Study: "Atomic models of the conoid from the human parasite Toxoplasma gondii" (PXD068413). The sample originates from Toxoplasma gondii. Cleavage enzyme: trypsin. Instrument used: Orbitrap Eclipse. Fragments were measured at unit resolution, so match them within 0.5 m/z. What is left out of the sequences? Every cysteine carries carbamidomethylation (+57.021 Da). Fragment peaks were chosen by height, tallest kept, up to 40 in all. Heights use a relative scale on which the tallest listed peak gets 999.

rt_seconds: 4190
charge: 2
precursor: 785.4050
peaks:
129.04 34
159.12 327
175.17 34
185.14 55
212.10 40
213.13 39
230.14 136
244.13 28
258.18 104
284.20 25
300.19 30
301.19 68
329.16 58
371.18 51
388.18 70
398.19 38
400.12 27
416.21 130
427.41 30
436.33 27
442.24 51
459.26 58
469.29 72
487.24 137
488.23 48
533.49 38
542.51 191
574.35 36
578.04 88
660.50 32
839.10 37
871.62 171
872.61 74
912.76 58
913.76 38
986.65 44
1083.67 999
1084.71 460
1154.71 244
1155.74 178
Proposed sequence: SAAWAPDSPLGSVGVR 0.99
Mods: none
Monoisotopic mass: 1568.7947 Da
Precursor mass error: +0.5 ppm
Bond coverage: 7 of 15
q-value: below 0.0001
Protein: Uncharacterized protein (TGME49_234250, S8ETW5)
Protein positions: 618-633
Organism: Toxoplasma gondii
Observed mass: 1568.795 Da
Peak annotations: y1 (175.17); b3-H2O (212.10); b3 (230.14); a4 (388.18); b4-H2O (398.19); b4 (416.21); y9-H2O^2+ (427.41); y9^2+ (436.33); a5 (459.26); b5-H2O (469.29); b5 (487.24); b5 isotope (488.23); y11-H2O^2+ (533.49); y11^2+ (542.51); y6 (574.35); y12^2+ (578.04); y9 (871.62); y9 isotope (872.61); y10 (986.65); y11 (1083.67); y11 isotope (1084.71); y12 (1154.71); y12 isotope (1155.74)